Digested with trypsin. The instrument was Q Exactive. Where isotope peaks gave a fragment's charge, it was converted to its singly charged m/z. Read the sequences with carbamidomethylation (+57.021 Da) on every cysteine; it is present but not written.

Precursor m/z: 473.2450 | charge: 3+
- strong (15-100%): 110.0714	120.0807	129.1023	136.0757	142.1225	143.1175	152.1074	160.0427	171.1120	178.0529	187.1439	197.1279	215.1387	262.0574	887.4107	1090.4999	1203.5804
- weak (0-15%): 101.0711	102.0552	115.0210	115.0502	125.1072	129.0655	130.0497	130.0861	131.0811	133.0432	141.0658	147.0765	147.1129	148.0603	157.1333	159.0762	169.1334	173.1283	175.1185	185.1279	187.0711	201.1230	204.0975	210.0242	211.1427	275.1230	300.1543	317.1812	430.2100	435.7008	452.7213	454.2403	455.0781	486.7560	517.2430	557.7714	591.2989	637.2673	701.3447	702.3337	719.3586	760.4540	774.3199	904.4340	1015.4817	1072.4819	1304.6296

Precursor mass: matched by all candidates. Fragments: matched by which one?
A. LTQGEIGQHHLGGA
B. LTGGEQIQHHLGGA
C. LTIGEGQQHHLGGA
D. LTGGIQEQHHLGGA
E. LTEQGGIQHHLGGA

C. Matched ions (b and y): 9 for A, 9 for B, 13 for C, 9 for D and 9 for E.

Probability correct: 0.99
Ion assignments:
ion	m/z
imm Q	101.0711
imm E	102.0552
imm H	110.0714
int GG	115.0502
y2-H2O	129.0655
int IG-CO	143.1175
y2	147.0765
int GE-CO	159.0762
int IG	171.1120
int GE	187.0711
a2	187.1439
b2-H2O	197.1279
y3	204.0975
b2	215.1387
int HH	275.1230
int IGE	300.1543
y4	317.1812
y9 2+	452.7213
y5	454.2403
y10 2+	517.2430
y6	591.2989
y7-NH3	702.3337
y7	719.3586
y9-NH3	887.4107
y9	904.4340
y11-H2O	1072.4819
y11	1090.4999
y12	1203.5804
y13	1304.6296